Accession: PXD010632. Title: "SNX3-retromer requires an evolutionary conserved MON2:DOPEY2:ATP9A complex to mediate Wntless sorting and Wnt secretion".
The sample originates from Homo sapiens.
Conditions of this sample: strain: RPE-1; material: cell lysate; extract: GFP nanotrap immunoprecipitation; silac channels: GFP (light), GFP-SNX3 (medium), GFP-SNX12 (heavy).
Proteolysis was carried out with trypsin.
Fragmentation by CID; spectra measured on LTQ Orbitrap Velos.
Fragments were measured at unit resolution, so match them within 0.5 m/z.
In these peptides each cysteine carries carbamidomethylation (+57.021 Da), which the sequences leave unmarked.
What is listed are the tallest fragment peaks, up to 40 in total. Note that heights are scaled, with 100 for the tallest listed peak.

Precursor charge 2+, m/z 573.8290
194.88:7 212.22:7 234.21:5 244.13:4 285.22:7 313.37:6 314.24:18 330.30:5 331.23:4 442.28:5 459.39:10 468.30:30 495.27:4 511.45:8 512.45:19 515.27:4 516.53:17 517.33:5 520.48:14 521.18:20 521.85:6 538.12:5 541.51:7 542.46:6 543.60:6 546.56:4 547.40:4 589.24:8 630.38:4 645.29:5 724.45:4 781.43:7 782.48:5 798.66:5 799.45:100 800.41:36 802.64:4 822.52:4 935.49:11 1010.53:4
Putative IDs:
1. NPK[Label:13C(6)15N(2)]PIFTEGK[Label:13C(6)15N(2)]	99%
Chemical formula: C40[13C]12H83N9[15N]4O15
Monoisotopic mass: 1145.6416 Da
Error: +1.6 ppm
Backbone bonds with an ion: 3 of 9
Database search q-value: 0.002
Protein: Pyruvate dehydrogenase phosphatase regulatory subunit, mitochondrial (PDPR, Q8NCN5)
Taxon: Homo sapiens
Annotation: {"b(3)-H2O": 330.30, "y(4)": 442.28, "y(8)-H2O^2+ or b(8)-H2O^2+": 459.39, "y(8)^2+ or b(8)^2+": 468.30, "y(5)": 589.24, "y(7)-H2O": 781.43, "y(7)": 799.45, "y(7) isotope": 800.41, "y(8) or b(8)": 935.49}